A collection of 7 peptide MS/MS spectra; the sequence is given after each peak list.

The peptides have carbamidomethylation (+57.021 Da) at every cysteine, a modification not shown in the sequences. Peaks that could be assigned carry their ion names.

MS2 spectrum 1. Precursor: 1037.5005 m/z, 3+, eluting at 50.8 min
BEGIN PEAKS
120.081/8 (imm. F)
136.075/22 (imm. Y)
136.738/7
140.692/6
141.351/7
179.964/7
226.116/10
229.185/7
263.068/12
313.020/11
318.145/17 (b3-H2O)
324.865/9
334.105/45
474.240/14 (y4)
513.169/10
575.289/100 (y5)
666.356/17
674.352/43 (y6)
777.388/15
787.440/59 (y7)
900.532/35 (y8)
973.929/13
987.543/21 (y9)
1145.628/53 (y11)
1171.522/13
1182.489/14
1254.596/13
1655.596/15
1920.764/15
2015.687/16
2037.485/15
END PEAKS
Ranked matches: {"ATYIGTSNWSGNYFTETAGTSLLVTQNGR via the M+1 peak": "90%"}
Monoisotopic mass: 3108.4789 Da | Share of listed intensity explained: 57% | Protein's organism: Homo sapiens | Precursor neutral mass: 3109.480 Da (M+1 peak)

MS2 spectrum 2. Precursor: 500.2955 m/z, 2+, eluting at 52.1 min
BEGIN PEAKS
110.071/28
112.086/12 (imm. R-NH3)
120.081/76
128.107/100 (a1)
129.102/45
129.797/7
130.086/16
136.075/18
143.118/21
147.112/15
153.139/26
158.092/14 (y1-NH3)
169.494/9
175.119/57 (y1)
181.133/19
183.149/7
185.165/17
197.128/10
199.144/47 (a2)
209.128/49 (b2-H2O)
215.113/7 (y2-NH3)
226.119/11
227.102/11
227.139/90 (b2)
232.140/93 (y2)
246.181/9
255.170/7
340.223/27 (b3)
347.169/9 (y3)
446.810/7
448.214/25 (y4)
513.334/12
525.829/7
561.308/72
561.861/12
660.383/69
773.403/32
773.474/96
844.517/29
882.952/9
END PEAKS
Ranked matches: {"[+42.0106]-IALVITDGR": "99%"}
Monoisotopic mass: 998.5760 Da | Precursor error: +0.4 ppm | Share of listed intensity explained: 43% | Protein's organism: Homo sapiens | Precursor neutral mass: 998.576 Da

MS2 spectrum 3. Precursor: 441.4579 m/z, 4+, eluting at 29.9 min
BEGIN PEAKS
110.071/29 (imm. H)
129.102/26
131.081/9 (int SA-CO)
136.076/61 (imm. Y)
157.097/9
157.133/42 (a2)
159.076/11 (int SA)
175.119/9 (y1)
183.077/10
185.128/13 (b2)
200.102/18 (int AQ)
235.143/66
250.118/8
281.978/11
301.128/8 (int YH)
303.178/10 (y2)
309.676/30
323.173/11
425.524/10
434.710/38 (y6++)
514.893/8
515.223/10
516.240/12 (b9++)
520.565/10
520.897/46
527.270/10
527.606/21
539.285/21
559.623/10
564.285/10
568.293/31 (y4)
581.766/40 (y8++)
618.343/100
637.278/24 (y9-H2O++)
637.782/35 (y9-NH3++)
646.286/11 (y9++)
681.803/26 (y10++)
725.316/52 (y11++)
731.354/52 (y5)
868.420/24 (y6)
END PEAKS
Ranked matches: {"LAQSAEMYHYQHQR via the M+1 peak": "90%"}
Monoisotopic mass: 1760.8053 Da | Share of listed intensity explained: 56% | Protein's organism: Homo sapiens | Precursor neutral mass: 1761.802 Da (M+1 peak)

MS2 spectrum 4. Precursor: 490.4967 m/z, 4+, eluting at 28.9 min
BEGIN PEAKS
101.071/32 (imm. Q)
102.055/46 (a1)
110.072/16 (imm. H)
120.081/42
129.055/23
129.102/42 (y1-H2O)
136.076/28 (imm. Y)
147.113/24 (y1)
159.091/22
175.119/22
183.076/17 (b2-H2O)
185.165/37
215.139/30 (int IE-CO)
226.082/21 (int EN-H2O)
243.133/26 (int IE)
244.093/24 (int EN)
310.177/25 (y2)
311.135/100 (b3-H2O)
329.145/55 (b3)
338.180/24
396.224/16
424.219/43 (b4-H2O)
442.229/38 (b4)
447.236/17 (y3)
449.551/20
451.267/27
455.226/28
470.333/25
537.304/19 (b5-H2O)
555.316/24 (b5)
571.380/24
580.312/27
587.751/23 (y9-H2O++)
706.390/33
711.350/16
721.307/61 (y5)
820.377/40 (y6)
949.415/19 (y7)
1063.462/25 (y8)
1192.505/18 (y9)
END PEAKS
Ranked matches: {"EAQLLVIENEVCNHYK": "99%"}
Monoisotopic mass: 1957.9568 Da | Precursor error: +0.5 ppm | Share of listed intensity explained: 68% | Protein's organism: Homo sapiens | Precursor neutral mass: 1957.958 Da

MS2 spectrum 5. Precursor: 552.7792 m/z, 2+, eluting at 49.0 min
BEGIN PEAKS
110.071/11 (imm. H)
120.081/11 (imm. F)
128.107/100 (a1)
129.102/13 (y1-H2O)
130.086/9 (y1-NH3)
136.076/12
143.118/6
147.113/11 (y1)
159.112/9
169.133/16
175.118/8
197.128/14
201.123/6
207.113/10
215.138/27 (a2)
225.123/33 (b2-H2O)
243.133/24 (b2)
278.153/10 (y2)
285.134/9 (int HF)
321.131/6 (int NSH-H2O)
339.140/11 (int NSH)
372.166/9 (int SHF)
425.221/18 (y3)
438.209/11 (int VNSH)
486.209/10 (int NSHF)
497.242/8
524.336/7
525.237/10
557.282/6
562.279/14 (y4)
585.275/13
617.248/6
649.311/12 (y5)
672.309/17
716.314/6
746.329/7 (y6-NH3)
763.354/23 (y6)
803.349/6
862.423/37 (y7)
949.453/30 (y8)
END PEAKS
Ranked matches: {"[+42.0106]-LSVNSHFMK": "99%"}
Monoisotopic mass: 1103.5434 Da | Precursor error: +0.4 ppm | Share of listed intensity explained: 73% | Protein's organism: Homo sapiens | Precursor neutral mass: 1103.544 Da

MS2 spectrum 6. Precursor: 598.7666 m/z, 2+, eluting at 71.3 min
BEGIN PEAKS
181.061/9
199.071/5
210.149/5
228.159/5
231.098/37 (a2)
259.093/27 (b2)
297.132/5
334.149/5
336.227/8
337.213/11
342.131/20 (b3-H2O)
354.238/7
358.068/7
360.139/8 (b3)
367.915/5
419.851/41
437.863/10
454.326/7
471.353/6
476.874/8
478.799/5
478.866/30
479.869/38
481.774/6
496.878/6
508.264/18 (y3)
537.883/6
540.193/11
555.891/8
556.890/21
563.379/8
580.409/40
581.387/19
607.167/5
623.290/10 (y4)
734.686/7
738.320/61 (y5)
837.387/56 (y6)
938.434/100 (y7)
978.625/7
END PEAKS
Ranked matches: {"EETVN[+0.9840]DFWR": "99%"}
Monoisotopic mass: 1195.5146 Da | Precursor error: +3.4 ppm | Share of listed intensity explained: 48% | Protein's organism: Homo sapiens | Precursor neutral mass: 1195.519 Da

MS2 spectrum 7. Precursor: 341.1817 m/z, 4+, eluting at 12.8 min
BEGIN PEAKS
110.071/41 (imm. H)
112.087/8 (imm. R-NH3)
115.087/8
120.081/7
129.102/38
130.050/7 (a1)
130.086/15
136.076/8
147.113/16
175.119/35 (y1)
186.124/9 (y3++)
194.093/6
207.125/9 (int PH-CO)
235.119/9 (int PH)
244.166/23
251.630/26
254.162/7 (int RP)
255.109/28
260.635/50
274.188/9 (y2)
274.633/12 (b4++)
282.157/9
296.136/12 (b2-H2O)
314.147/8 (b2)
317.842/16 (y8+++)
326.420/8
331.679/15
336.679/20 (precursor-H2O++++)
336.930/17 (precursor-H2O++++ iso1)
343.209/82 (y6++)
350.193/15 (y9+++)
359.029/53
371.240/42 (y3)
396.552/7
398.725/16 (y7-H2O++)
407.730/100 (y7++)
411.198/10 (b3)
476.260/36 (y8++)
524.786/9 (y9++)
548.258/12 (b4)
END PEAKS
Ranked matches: {"[+42.0106]-DRPHEGTRPVR": "99%"}
Monoisotopic mass: 1360.6960 Da | Precursor error: +1.2 ppm | Share of listed intensity explained: 63% | Protein's organism: Homo sapiens | Precursor neutral mass: 1360.698 Da

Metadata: Source species: Homo sapiens. Protease used: trypsin. Fragmented using HCD.